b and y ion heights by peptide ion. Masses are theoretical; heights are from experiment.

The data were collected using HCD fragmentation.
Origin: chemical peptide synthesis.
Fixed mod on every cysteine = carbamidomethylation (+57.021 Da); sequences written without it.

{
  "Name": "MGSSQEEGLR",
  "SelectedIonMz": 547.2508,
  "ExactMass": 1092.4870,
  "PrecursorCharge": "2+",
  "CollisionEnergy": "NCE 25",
  "mz": [962.454, 905.432, 818.400, 731.368, 603.310, 481.731, 474.267, 453.220, 409.704, 345.224, 288.203, 276.101, 189.069, 175.119],
  "y": [100.0, 41.5, 40.8, 35.3, 50.3, 23.3, 28.1, 28.3, 7.0, 25.3, 24.1, 23.2, 29.0, 10.3],
  "assignment": ["y9", "y8", "y7", "y6", "y5", "y9 2+", "y4", "y8 2+", "y7 2+", "y3", "y2", "b3", "b2", "y1"]
}

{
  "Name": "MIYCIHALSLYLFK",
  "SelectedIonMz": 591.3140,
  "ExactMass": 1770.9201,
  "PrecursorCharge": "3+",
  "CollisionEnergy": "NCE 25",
  "mz": [1204.709, 1091.625, 954.566, 883.529, 820.947, 770.445, 764.405, 682.873, 602.858, 570.329, 546.316, 545.265, 445.207, 409.688, 408.195, 407.265, 294.181, 245.132, 147.113],
  "y": [1.4, 3.0, 3.5, 2.5, 23.5, 2.2, 100.0, 6.4, 2.5, 0.8, 2.5, 0.1, 0.4, 0.2, 0.6, 0.8, 1.7, 11.1, 1.1],
  "assignment": ["y10", "y9", "y8", "y7", "y13 2+", "y6", "y12 2+", "y11 2+", "y10 2+", "y4", "y9 2+", "b9 2+", "b7 2+", "b6 2+", "b3", "y3", "y2", "b2", "y1"]
}

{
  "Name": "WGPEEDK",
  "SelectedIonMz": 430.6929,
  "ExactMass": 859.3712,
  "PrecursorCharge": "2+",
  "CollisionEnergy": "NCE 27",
  "mz": [714.273, 674.299, 617.278, 520.225, 470.203, 391.182, 337.653, 309.142, 262.140, 244.108, 147.113],
  "y": [1.1, 100.0, 63.0, 6.0, 0.5, 9.8, 0.9, 25.8, 24.1, 11.5, 9.0],
  "assignment": ["b6", "y6", "y5", "y4", "b4", "y3", "y6 2+", "y5 2+", "y2", "b2", "y1"]
}

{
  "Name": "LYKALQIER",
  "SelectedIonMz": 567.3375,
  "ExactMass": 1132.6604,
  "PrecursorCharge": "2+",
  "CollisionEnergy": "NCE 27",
  "mz": [1020.584, 959.556, 857.520, 830.513, 729.425, 717.429, 658.388, 589.371, 545.304, 510.795, 476.287, 429.264, 417.246, 405.250, 329.698, 304.162, 277.155, 175.119],
  "y": [3.6, 1.5, 41.1, 1.4, 72.4, 2.1, 32.9, 5.3, 16.8, 37.8, 15.2, 100.0, 6.1, 5.0, 0.2, 3.0, 11.5, 6.2],
  "assignment": ["y8", "b8", "y7", "b7", "y6", "b6", "y5", "b5", "y4", "y8 2+", "b4", "y7 2+", "y3", "b3", "y5 2+", "y2", "b2", "y1"]
}

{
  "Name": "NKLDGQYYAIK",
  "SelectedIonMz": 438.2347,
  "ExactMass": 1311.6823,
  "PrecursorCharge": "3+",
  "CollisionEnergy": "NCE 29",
  "mz": [819.400, 657.361, 656.336, 528.278, 494.297, 471.256, 356.229, 331.234, 329.184, 260.197, 247.652, 243.145, 147.113],
  "y": [5.3, 82.3, 28.2, 23.2, 100.0, 14.7, 15.8, 79.0, 6.0, 47.1, 11.9, 13.1, 76.3],
  "assignment": ["b7", "y5", "b6", "b5", "y4", "b4", "b3", "y3", "y5 2+", "y2", "y4 2+", "b2", "y1"]
}

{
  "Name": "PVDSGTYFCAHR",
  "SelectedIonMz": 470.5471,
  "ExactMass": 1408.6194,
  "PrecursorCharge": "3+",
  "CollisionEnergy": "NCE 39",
  "mz": [1213.505, 1098.479, 1098.456, 1011.447, 954.425, 853.377, 720.320, 690.314, 557.257, 549.743, 543.246, 477.716, 456.209, 427.192, 399.187, 383.215, 345.661, 312.178, 312.155, 272.126, 197.128, 192.111, 175.119, 156.593],
  "y": [3.2, 4.2, 4.2, 7.4, 4.7, 23.8, 1.1, 66.5, 8.5, 1.4, 100.0, 1.2, 8.5, 4.3, 8.1, 55.7, 7.4, 14.5, 30.8, 7.3, 22.1, 1.0, 72.0, 5.3],
  "assignment": ["y10", "y9", "b10", "y8", "y7", "y6", "b7", "y5", "b6", "y9 2+", "y4", "y7 2+", "b5", "y6 2+", "b4", "y3", "y5 2+", "y2", "b3", "y4 2+", "b2", "y3 2+", "y1", "y2 2+"]
}

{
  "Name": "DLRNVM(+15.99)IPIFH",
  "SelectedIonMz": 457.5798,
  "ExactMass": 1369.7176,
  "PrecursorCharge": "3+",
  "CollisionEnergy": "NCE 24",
  "mz": [858.450, 773.401, 745.366, 626.366, 608.331, 598.331, 571.811, 513.282, 499.262, 478.255, 436.739, 429.729, 416.229, 387.204, 385.219, 373.187, 313.687, 303.145, 299.669, 257.145, 250.135, 229.118, 156.077],
  "y": [8.3, 3.6, 44.0, 13.9, 0.8, 25.5, 8.9, 100.0, 8.2, 0.4, 1.4, 2.8, 7.5, 1.8, 1.0, 51.3, 1.9, 26.4, 13.2, 34.9, 0.7, 2.2, 17.1],
  "assignment": ["b7", "y6", "b6", "y5", "b10 2+", "b5", "y9 2+", "y4", "b4", "b8 2+", "y7 2+", "b7 2+", "y3", "y6 2+", "b3", "b6 2+", "y5 2+", "y2", "b5 2+", "y4 2+", "b4 2+", "b2", "y1"]
}

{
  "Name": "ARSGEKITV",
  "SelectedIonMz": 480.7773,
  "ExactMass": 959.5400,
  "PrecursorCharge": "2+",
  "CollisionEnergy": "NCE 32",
  "mz": [843.468, 742.421, 733.409, 629.337, 501.242, 460.313, 422.238, 371.714, 332.218, 315.178, 315.172, 251.124, 228.146, 219.134, 118.086],
  "y": [1.4, 44.9, 1.3, 100.0, 41.5, 1.2, 35.3, 44.9, 1.7, 8.7, 8.7, 0.4, 4.5, 78.9, 6.1],
  "assignment": ["b8", "b7", "y7", "b6", "b5", "y4", "b8 2+", "b7 2+", "y3", "b3", "b6 2+", "b5 2+", "b2", "y2", "y1"]
}

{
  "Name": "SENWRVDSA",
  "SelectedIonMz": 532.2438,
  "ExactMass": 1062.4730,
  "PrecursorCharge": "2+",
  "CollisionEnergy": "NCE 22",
  "mz": [976.448, 974.433, 887.401, 847.406, 772.374, 733.363, 673.305, 547.283, 517.204, 488.728, 487.720, 444.204, 424.206, 391.182, 331.125, 292.114, 217.082, 177.087],
  "y": [2.3, 4.8, 37.4, 100.0, 18.7, 29.0, 14.1, 21.1, 4.2, 4.2, 28.1, 11.6, 17.5, 4.7, 13.3, 7.8, 61.1, 29.8],
  "assignment": ["y8", "b8", "b7", "y7", "b6", "y6", "b5", "y5", "b4", "y8 2+", "b8 2+", "b7 2+", "y7 2+", "y4", "b3", "y3", "b2", "y2"]
}

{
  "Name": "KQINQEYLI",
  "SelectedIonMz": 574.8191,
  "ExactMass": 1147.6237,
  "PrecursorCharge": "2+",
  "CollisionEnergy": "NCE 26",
  "mz": [1017.536, 904.452, 741.389, 612.346, 452.730, 371.198, 370.245, 306.677, 245.186, 132.102],
  "y": [57.7, 100.0, 50.7, 4.8, 14.4, 16.1, 10.0, 2.5, 31.9, 30.0],
  "assignment": ["b8", "b7", "b6", "b5", "b7 2+", "b6 2+", "b3", "b5 2+", "y2", "y1"]
}

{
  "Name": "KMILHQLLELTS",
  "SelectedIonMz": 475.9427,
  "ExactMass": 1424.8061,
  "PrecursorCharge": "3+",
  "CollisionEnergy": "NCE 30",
  "mz": [1219.723, 1106.639, 977.596, 864.512, 751.428, 660.889, 623.370, 610.365, 553.823, 489.302, 486.311, 432.760, 376.218, 373.227, 312.189, 260.143, 207.098, 106.050],
  "y": [1.2, 13.2, 5.7, 7.4, 4.8, 6.5, 7.1, 35.9, 100.0, 27.1, 4.1, 20.5, 10.0, 2.7, 4.1, 1.0, 23.7, 53.1],
  "assignment": ["b10", "b9", "b8", "b7", "b6", "b11 2+", "b5", "b10 2+", "b9 2+", "b8 2+", "b4", "b7 2+", "b6 2+", "b3", "b5 2+", "b2", "y2", "y1"]
}

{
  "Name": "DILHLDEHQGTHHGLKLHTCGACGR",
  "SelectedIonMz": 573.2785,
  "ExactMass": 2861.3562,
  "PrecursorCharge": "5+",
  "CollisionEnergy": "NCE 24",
  "mz": [836.415, 795.375, 781.308, 733.859, 719.338, 707.372, 698.834, 694.692, 680.260, 676.323, 665.329, 636.819, 630.637, 630.304, 611.311, 592.345, 587.951, 580.277, 551.270, 535.261, 530.918, 520.230, 511.911, 489.575, 487.241, 479.261, 459.687, 443.889, 392.171, 391.158, 342.202, 340.634, 229.118],
  "y": [10.7, 20.3, 9.0, 7.2, 8.4, 70.2, 36.1, 36.5, 12.1, 10.6, 67.2, 13.7, 40.7, 6.4, 9.2, 5.5, 54.2, 14.4, 40.7, 88.2, 8.3, 34.8, 19.1, 100.0, 22.7, 25.9, 3.5, 8.9, 8.0, 36.6, 10.3, 4.3, 53.9],
  "assignment": ["b7", "y21 3+", "y7", "y13 2+", "y19 3+", "b6", "b12 2+", "b18 3+", "y6", "y18 3+", "y12 2+", "y11 2+", "y17 3+", "b11 2+", "b16 3+", "b5", "y16 3+", "y10 2+", "b9 2+", "y14 3+", "b14 3+", "y5", "b13 3+", "y13 3+", "b8 2+", "b4", "y8 2+", "y12 3+", "y3", "y7 2+", "b3", "y6 2+", "b2"]
}

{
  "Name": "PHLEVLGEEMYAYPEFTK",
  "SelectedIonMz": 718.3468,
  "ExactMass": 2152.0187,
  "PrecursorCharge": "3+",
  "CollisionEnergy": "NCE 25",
  "mz": [1149.529, 1135.545, 1004.505, 953.440, 875.462, 855.425, 784.388, 689.398, 685.326, 649.808, 621.324, 576.314, 568.276, 524.271, 509.748, 502.756, 438.235, 395.229, 392.697, 348.203, 311.166, 248.160, 147.113],
  "y": [13.8, 38.8, 60.7, 19.7, 45.0, 100.0, 72.8, 26.4, 16.5, 21.7, 99.9, 21.7, 16.5, 5.5, 10.6, 39.7, 6.8, 5.5, 12.1, 5.1, 6.0, 6.7, 21.6],
  "assignment": ["y9", "b10", "b9", "b16 2+", "b8", "y7", "y6", "b6", "b12 2+", "b11 2+", "y5", "b5", "b10 2+", "y4", "y8 2+", "b9 2+", "b8 2+", "y3", "y6 2+", "b3", "y5 2+", "y2", "y1"]
}

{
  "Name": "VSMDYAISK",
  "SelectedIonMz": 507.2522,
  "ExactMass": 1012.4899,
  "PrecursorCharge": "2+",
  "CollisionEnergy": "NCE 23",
  "mz": [914.429, 867.392, 827.397, 780.360, 696.356, 667.276, 596.238, 581.329, 457.718, 433.175, 418.266, 414.202, 347.229, 318.148, 234.145, 187.108, 147.113],
  "y": [93.2, 0.2, 100.0, 1.2, 40.8, 1.7, 0.9, 16.3, 9.8, 4.7, 6.0, 20.3, 4.3, 0.9, 11.4, 62.9, 2.2],
  "assignment": ["y8", "b8", "y7", "b7", "y6", "b6", "b5", "y5", "y8 2+", "b4", "y4", "y7 2+", "y3", "b3", "y2", "b2", "y1"]
}